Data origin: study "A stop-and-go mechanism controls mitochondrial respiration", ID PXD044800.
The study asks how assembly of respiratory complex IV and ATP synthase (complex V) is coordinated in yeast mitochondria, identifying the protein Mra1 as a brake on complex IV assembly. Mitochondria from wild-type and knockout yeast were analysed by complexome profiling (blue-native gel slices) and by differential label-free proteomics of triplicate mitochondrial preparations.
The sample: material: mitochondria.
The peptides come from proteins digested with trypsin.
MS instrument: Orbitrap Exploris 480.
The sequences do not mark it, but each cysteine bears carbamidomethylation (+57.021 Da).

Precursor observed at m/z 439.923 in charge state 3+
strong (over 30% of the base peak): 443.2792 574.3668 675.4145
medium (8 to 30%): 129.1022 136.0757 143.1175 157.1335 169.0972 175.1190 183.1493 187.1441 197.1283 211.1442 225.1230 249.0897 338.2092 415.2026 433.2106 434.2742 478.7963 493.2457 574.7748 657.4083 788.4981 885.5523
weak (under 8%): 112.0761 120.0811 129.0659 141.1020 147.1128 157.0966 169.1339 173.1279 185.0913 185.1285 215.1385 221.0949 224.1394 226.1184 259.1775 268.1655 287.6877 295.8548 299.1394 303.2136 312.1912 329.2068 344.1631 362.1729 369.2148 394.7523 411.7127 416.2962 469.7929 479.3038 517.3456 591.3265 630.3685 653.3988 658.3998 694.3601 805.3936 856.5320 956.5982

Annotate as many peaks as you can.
{"175.1190": "y1 +R", "303.2136": "y2 +K", "416.2962": "y3 +I", "517.3456": "y4 +T", "259.1775": "y4^2+", "574.3668": "y5 +G", "287.6877": "y5^2+", "675.4145": "y6 +T", "338.2092": "y6^2+", "788.4981": "y7 +I", "394.7523": "y7^2+", "885.5523": "y8 +P", "443.2792": "y8^2+", "478.7963": "y9^2+ +A", "249.0897": "b2 +M(+15.99)T", "362.1729": "b3 +I", "433.2106": "b4 +A", "657.4083": "y6-H2O", "329.2068": "y6-H2O^2+", "434.2742": "y8-H2O^2+", "469.7929": "y9-H2O^2+", "185.0913": "b2-CH4SO", "344.1631": "b3-H2O", "369.2148": "b4-CH4SO", "415.2026": "b4-H2O", "221.0949": "a2", "141.1020": "int AP-CO", "157.1335": "int IA-CO", "169.0972": "int AP", "183.1493": "int PI-CO", "185.1285": "int IA", "187.1441": "int TI-CO", "197.1283": "int TI-H2O", "211.1442": "int PI", "215.1385": "int TI", "312.1912": "int PIT"}

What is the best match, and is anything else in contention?
M(+15.99)TIAPITGTIKR
Estimated probability: 99%
Could also be: none close

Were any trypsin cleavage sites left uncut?
1 altogether: after K11.

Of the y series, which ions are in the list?
y1, y2, y3, y4, y5, y6, y7, y8 and y9.

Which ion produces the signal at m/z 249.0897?
The identity of the m/z 249.0897 peak is b2: the first 2 residues (MT), charge 1+.